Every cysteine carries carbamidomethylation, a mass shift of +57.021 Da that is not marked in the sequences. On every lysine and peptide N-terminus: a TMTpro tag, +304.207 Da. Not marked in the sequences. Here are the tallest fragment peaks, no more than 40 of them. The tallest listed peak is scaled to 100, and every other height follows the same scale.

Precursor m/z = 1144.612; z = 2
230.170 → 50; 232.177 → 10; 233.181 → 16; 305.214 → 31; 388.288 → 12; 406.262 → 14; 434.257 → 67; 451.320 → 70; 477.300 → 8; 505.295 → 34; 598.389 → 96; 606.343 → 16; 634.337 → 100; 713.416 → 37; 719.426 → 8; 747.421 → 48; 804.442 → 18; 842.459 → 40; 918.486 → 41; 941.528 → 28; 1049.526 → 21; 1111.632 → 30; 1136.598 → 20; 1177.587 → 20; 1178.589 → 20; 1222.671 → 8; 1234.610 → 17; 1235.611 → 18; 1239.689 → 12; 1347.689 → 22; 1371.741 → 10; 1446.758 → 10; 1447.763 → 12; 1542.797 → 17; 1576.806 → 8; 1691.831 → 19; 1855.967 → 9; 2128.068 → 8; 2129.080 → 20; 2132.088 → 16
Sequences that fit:
1) EAELGNMQGLVEDFK - 0.99
Modified residues: only the fixed ones; Elemental formula: C88[13C]14H164N20[15N]4O32S; Theoretical neutral mass: 2287.2015 Da; Backbone bonds with an ion: 14 of 14; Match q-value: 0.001; Protein match: Keratin, type II cytoskeletal 8 (KRT8, P05787); Residues: 162-176; Species: Homo sapiens; Precursor neutral mass: 2287.209 Da; Order not fixed by the main ion series: none
Peak labels: 451.32 y1 | 598.39 y2 | 713.42 y3 | 842.46 y4 | 941.53 y5 | 1111.63 y7 | 1239.69 y8 | 434.26 b1 | 505.30 b2 | 634.34 b3 | 747.42 b4 | 804.44 b5 | 918.49 b6 | 1049.53 b7 | 1177.59 b8 | 1234.61 b9 | 1347.69 b10 | 1446.76 b11 | 1222.67 y8-NH3 | 406.26 a1 | 477.30 a2 | 606.34 a3 | 719.43 a4 | 305.21 cleaved tag | 1178.59 b8 13C | 1235.61 b9 13C | 1447.76 b11 13C

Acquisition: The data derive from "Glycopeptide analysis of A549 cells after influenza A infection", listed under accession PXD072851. Cells lysed in strong lysis buffer, trypsin digestion, TMT labelling, glycopeptide enrichment with phenylboronic acid beads (glyco proteome), off-line pre-fractionation, nano-LC-MS/MS on Orbitrap (Q Exactive Plus / Exploris 480). Recorded for this sample: organism: Homo sapiens; influenza A virus; strain: A549; material: cells; fraction: F14. Cleavage enzyme: trypsin. Dissociation method: HCD.